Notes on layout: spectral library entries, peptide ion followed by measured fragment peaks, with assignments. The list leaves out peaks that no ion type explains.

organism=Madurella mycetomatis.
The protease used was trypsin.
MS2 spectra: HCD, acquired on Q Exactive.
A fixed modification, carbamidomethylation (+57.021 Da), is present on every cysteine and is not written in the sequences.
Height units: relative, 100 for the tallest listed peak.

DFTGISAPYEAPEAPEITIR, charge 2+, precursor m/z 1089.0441
159.077; I=7 "int TG"
175.119; I=11 "y1"
227.102; I=8 "int PE"
233.128; I=9 "int PY-CO"
235.108; I=31 "a2"
258.145; I=5 "int GIS"
261.123; I=20 "int PY"
263.103; I=11 "b2"
288.135; I=6 "int FTG-H2O"
288.202; I=6 "y2"
298.141; I=7 "int EAP"
306.146; I=10 "int FTG"
346.139; I=13 "b3-H2O"
364.151; I=13 "b3"
390.165; I=19 "int PYE"
403.160; I=30 "b4-H2O"
421.172; I=10 "b4"
461.203; I=7 "int APYE"
502.335; I=10 "y4"
674.316; I=7 "b7-H2O"
728.429; I=22 "y6"
799.467; I=28 "y7"
1008.538; I=10 "y9-NH3"
1025.561; I=68 "y9"
1096.605; I=40 "y10"
1485.757; I=100 "y13"
1556.797; I=12 "y14"
1643.812; I=22 "y15"
How sure: high

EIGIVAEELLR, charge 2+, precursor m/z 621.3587
143.118; I=33 "int IG-CO"
158.093; I=7 "y1-NH3"
171.113; I=12 "int IG"
175.119; I=34 "y1"
185.165; I=6 "int IV-CO"
199.181; I=12 "int LL-CO"
201.087; I=8 "int AE"
213.160; I=10 "int IV"
215.139; I=76 "a2"
225.123; I=38 "b2-H2O"
227.176; I=10 "int LL"
243.134; I=16 "b2"
259.092; I=7 "int EE"
270.181; I=7 "int GIV"
271.176; I=15 "y2-NH3"
282.145; I=13 "b3-H2O"
300.156; I=25 "b3"
330.129; I=16 "int AEE"
372.178; I=6 "int EEL"
384.262; I=5 "y3-NH3"
395.228; I=16 "b4-H2O"
401.288; I=15 "y3"
443.213; I=9 "int AEEL"
530.330; I=29 "y4"
659.373; I=26 "y5"
730.408; I=68 "y6"
829.478; I=100 "y7"
942.559; I=6 "y8"
999.582; I=82 "y9"
How sure: high

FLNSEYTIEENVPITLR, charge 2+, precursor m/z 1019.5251
175.119; I=25 "y1"
184.071; I=6 "int NS-H2O"
187.144; I=8 "int TI-CO"
202.082; I=23 "int NS"
215.138; I=9 "int TI"
228.134; I=8 "int LN"
233.165; I=35 "a2"
261.160; I=25 "b2"
288.202; I=9 "y2"
312.191; I=12 "int PIT"
313.115; I=10 "int NSE-H2O"
331.125; I=15 "int NSE"
343.161; I=11 "int ENV"
375.202; I=15 "b3"
389.250; I=12 "y3"
573.267; I=7 "b5-H2O"
582.362; I=15 "y5-NH3"
599.388; I=100 "y5"
698.454; I=17 "y6"
812.502; I=26 "y7"
941.540; I=38 "y8"
1052.572; I=12 "y9-H2O"
1070.583; I=85 "y9"
1183.664; I=35 "y10"
1284.714; I=63 "y11"
1429.762; I=10 "y12-H2O"
1447.787; I=55 "y12"
1576.825; I=10 "y13"
1663.864; I=9 "y14"
1664.863; I=12 "y14 iso1"
1777.893; I=7 "y15"
How sure: high

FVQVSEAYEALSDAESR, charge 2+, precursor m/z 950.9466
175.119; I=24 "y1"
200.139; I=24 "int VQ-CO"
207.112; I=13 "int AY-CO"
219.150; I=56 "a2"
228.134; I=38 "int VQ"
235.107; I=14 "int AY"
247.145; I=26 "b2"
262.150; I=47 "y2"
288.119; I=12 "int SEA"
364.148; I=10 "int EAY"
375.201; I=73 "b3"
462.231; I=93 "y4"
664.288; I=34 "y6"
777.375; I=26 "y7"
848.416; I=35 "y8"
977.453; I=43 "y9"
1140.516; I=64 "y10"
1194.527; I=16 "y11-NH3"
1211.548; I=58 "y11"
1340.594; I=20 "y12"
1427.629; I=100 "y13"
1526.688; I=60 "y14"
How sure: high

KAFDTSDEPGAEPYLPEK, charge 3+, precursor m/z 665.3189
147.113; I=29 "y1"
226.119; I=23 "int PGA"
258.145; I=13 "y2-H2O"
276.156; I=17 "y2"
355.163; I=27 "int EPGA"
373.208; I=100 "y3"
462.234; I=17 "b4"
486.295; I=19 "y4"
649.355; I=11 "y5"
765.343; I=21 "b7"
894.382; I=24 "b8"
How sure: high